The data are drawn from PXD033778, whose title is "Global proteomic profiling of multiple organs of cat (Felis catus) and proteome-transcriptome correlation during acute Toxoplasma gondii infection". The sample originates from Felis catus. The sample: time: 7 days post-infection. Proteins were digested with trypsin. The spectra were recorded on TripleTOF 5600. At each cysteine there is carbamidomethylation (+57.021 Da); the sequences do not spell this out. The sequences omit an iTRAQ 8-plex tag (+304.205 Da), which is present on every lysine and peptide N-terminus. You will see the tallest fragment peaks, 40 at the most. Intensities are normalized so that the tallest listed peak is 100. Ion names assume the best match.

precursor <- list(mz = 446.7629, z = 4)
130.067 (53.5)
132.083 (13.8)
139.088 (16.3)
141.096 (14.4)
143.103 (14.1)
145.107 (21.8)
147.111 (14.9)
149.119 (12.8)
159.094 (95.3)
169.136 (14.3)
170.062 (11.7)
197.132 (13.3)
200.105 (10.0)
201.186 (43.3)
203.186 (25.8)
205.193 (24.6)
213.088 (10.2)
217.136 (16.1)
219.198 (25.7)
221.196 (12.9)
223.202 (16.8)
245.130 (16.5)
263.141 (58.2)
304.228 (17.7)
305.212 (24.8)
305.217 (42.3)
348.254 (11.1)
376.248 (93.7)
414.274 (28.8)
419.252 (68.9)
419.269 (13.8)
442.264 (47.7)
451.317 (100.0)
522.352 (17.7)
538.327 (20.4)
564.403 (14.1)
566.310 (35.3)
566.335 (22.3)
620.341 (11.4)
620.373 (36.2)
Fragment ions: y1 451.317, y2 564.403, b1 376.248, b3 620.373, a1 348.254, prec-H2O(4+) 442.264, tag ion 305.212
Putative peptide: APFLETEQLK, 90%
PTMs: only the fixed ones
Formula: C68[13C]14H134N18[15N]2O23
Calculated mass: 1783.0341 Da
Explained intensity: 28%
Bonds covered: 4 of 9
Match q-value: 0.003
Protein: CD166 antigen (ALCAM, A0ABI7X3W5)
Location: 143-152
Species: Felis catus
Neutral mass: 1783.022 Da
Residues whose order the peaks leave open: P2-F3, L4-Q8